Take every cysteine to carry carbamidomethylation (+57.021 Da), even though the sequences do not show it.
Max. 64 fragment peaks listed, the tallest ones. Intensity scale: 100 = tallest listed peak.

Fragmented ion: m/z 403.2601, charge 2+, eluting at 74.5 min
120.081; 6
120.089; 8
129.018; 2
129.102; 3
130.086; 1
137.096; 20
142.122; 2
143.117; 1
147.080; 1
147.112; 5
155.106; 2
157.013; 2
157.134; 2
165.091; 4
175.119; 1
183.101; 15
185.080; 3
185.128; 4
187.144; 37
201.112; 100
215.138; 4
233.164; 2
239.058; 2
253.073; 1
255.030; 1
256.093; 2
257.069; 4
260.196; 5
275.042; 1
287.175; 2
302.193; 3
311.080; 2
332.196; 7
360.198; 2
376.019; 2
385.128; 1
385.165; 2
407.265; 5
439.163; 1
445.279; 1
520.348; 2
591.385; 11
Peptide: TIAFLLK (0.90)
PTMs: none | Molecular formula: C40H68N8O9 | Theoretical neutral mass: 804.5109 Da | Precursor mass error: -6.5 ppm | Share of listed intensity explained: 29% | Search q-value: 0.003 | Order not fixed by the main ion series: T1-I2, F4-L5
Ion assignments:
120.081; 6 (imm F)
120.089; 8 (?)
129.018; 2 (?)
129.102; 3 (y1-H2O)
130.086; 1 (y1-NH3)
137.096; 20 (?)
142.122; 2 (?)
143.117; 1 (?)
147.080; 1 (?)
147.112; 5 (y1)
155.106; 2 (?)
157.013; 2 (?)
157.134; 2 (?)
165.091; 4 (?)
175.119; 1 (?)
183.101; 15 (?)
185.080; 3 (?)
185.128; 4 (?)
187.144; 37 (a2)
201.112; 100 (?)
215.138; 4 (b2)
233.164; 2 (?)
239.058; 2 (?)
253.073; 1 (?)
255.030; 1 (?)
256.093; 2 (?)
257.069; 4 (?)
260.196; 5 (y2)
275.042; 1 (?)
287.175; 2 (?)
302.193; 3 (?)
311.080; 2 (?)
332.196; 7 (int(IAF))
360.198; 2 (?)
376.019; 2 (?)
385.128; 1 (?)
385.165; 2 (?)
407.265; 5 (?)
439.163; 1 (?)
445.279; 1 (int(IAFL))
520.348; 2 (y4)
591.385; 11 (y5)

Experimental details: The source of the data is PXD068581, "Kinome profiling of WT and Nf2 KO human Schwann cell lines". The sample was taken from Homo sapiens. Sample details: strain: hTERT ipn02.3 2lambda Schwann cell line; material: cultured Schwann cells; genotype: NF2 knockout; clone: NF2 knockout clone 3; medium: DMEM with 10% fetal bovine serum; extract: multiplexed kinase inhibitor bead (MIB) enrichment. Digestion: trypsin. Acquired on Q Exactive HF with HCD.